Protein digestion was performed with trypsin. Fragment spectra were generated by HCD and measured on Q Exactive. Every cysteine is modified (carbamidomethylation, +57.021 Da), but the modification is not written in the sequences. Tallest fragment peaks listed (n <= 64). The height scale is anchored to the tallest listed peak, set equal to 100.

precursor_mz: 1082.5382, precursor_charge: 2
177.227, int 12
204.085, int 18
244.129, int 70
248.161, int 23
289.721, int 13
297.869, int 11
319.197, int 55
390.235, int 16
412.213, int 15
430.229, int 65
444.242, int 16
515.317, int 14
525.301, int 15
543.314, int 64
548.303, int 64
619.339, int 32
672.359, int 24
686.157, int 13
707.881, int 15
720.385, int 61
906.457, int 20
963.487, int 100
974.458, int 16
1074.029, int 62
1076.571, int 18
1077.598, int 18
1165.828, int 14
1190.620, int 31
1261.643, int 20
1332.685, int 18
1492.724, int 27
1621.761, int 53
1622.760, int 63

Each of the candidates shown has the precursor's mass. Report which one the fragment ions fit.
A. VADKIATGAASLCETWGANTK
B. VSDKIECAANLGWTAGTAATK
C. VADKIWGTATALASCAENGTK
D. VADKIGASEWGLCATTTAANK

(B)
Tally of matched b and y ions: 1 for A, 18 for B, 1 for C and 0 for D.

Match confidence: 99%
Peaks accounted for: 248.16: y2+, 319.20: y3+, 390.24: y4+, 548.30: y6+, 619.34: y7+, 720.39: y8+, 906.46: y9+, 963.49: y10+, 1076.57: y11+, 1190.62: y12+, 1261.64: y13+, 1332.69: y14+, 1492.72: y15+, 1621.76: y16+, 430.23: b4+, 543.31: b5+, 672.36: b6+, 974.46: b9+, 412.21: b4-H2O+, 525.30: b5-H2O+, 515.32: a5+, 1074.03: p-NH3++, 244.13: int. DK, 444.24: int. SDKI, 1622.76: y16+ isotope